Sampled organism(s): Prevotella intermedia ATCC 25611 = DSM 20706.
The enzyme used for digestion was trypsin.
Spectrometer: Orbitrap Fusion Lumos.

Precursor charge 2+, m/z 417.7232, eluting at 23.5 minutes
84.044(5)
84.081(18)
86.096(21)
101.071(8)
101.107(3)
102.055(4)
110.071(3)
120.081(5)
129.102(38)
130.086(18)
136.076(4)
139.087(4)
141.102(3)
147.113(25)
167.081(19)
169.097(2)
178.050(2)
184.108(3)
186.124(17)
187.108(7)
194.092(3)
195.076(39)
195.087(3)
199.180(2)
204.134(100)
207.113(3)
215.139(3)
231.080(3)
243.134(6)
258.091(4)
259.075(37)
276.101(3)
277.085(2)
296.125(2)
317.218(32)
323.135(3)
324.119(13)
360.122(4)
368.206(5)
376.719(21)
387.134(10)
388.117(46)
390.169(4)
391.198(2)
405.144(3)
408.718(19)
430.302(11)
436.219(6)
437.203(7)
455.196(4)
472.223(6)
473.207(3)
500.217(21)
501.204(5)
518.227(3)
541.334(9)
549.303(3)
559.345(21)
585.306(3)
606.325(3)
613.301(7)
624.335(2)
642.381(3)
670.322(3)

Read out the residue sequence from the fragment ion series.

In neutral form, the 2+ precursor at m/z 417.7232 has a mass of 833.432 Da.

Here is the y series, read from the C-terminus and starting from water plus a proton (19.018):
y1 147.113: +128.095 = K
y2 204.134: +57.021 = G
y3 317.218: +113.084 = L/I
y4 430.302: +113.084 = L/I
y5 559.345: +129.043 = E
Last y -> MH+ (whole peptide): 275.09 = perhaps M(+15.99) + Q (order unknown)

b series, reading in from the N-terminus, initial value a proton (1.007):
b2 276.101: +275.094 = perhaps M(+15.99) + Q (order unknown)
b3 405.144: +129.043 = E
b4 518.227: +113.083 = L/I
MH+ minus water minus the last b ion: 298.20 = a gap of unknown composition

Together the steps give [275.094]ELLGK, with each open stretch written as its mass. Leu and Ile weigh the same, so both are written L.

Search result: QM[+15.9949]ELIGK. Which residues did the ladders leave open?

- QM[+15.9949]: calculated 275.094, observed 275.094
The peptide's calculated mass is 833.432 Da.

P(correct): 99%
Assignments:
204.134: y(2)+
388.117: b(3)-NH3+
129.102: y(1)-H2O+
259.075: b(2)-NH3+
317.218: y(3)+
147.113: y(1)+
500.217: b(4)-H2O+
86.096: immonium L/I
559.345: y(5)+
408.718: prec-H2O++
84.081: immonium K-NH3
130.086: y(1)-NH3+
186.124: y(2)-H2O+
430.302: y(4)+
387.134: b(3)-H2O+
541.334: y(5)-H2O+
101.071: a(1)+
187.108: y(2)-NH3+
613.301: b(5)-H2O+
243.134: internal EL
501.204: b(4)-NH3+
84.044: immonium E-H2O
258.091: b(2)-H2O+
390.169: internal M[+15.9949]EL
102.055: immonium E
405.144: b(3)+
101.107: immonium K
670.322: b(6)-H2O+
276.101: b(2)+
215.139: internal EL-CO
642.381: y(6)-CH4SO+
518.227: b(4)+
277.085: internal M[+15.9949]E
624.335: b(6)-CH4SO+